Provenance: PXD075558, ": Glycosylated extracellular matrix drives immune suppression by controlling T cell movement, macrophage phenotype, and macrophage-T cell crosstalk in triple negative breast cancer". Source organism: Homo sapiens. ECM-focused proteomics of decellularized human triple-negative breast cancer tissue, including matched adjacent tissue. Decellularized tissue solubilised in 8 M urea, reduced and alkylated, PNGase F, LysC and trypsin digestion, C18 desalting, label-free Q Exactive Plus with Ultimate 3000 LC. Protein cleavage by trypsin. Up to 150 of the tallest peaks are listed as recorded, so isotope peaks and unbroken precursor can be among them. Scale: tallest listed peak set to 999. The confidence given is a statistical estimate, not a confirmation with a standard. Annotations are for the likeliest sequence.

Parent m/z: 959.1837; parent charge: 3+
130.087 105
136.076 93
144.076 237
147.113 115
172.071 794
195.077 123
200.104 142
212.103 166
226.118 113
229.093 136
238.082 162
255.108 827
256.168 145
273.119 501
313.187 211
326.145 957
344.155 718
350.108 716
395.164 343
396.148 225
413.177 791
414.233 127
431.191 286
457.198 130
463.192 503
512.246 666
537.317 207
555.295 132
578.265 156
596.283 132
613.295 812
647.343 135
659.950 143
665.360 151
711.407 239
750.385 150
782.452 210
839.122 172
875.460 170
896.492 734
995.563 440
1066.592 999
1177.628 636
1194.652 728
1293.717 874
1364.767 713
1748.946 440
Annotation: 147.11 y1 +K, 711.41 y6, 782.45 y7 +A, 896.49 y8 +N, 995.56 y9 +V, 1066.59 y10 +A, 1194.65 y11 +Q, 1293.72 y12 +V, 1364.77 y13 +A, 1748.95 y17, 172.07 b1 +[+43.0058]-Q, 273.12 b2 +T, 344.16 b3 +A, 431.19 b4 +S, 130.09 y1-NH3, 1177.63 y11-NH3, 255.11 b2-H2O, 326.15 b3-H2O, 413.18 b4-H2O, 512.25 b5-H2O, 613.30 b6-H2O, 144.08 a1, 200.10 internal QA, 313.19 internal LQA, 414.23 internal TLQA
Hits:
  [+43.0058]-QTASVTLQAIAAQNAAVQAVNAHSNILK - very likely
Modified residues: carbamylation on the N-terminus; Calculated mass: 2874.5312 Da; Bond coverage: 14 of 27; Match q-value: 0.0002; Measured neutral mass: 2874.529 Da; Order not fixed by the main ion series: V5-A11, A12-A15, H23-L27